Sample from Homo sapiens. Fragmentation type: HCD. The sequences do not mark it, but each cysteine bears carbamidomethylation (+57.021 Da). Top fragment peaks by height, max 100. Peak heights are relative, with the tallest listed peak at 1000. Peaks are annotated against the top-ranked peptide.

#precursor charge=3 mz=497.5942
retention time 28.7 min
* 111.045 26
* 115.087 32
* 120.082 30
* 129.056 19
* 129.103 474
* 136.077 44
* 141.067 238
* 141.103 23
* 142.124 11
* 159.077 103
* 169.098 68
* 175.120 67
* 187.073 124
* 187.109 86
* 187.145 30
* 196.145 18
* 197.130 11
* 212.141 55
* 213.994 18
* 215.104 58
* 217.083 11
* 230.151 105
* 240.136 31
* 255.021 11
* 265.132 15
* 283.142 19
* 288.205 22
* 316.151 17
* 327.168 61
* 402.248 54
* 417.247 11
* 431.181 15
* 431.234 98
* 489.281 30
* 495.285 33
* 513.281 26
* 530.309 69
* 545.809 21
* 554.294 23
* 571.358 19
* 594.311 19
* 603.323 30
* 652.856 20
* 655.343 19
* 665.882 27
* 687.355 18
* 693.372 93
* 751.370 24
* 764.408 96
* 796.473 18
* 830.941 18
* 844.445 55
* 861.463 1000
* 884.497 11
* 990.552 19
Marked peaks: immonium Y = 136.08, internal-PA-CO = 141.10, a2 = 159.08, internal-PA = 169.10, y1 = 175.12, b2 = 187.07, internal-DV-CO = 187.11, internal-TK-H2O = 212.14, internal-DV = 215.10, internal-DT = 217.08, internal-TK = 230.15, y2 = 288.21, internal-VDT = 316.15, y3 = 402.25, internal-DVDT = 431.18, y7^2 = 431.23, y8^2 = 495.29, y4-NH3 = 513.28, y4 = 530.31, y9^2 = 545.81, y10-H2O^2 = 594.31, y10^2 = 603.32, y11^2 = 652.86, internal-PAYQNL = 687.36, y5 = 693.37, y6 = 764.41, y7-NH3 = 844.45, y7 = 861.46
Leading candidate: ADVDTKPAYQNLR
Match probability: 0.99
Calculated monoisotopic mass: 1489.7525 Da; Explained intensity: 66%; Cleavages seen: 11 of 12; Observed mass: 1489.761 Da; Residues the ladder does not order: A1-D2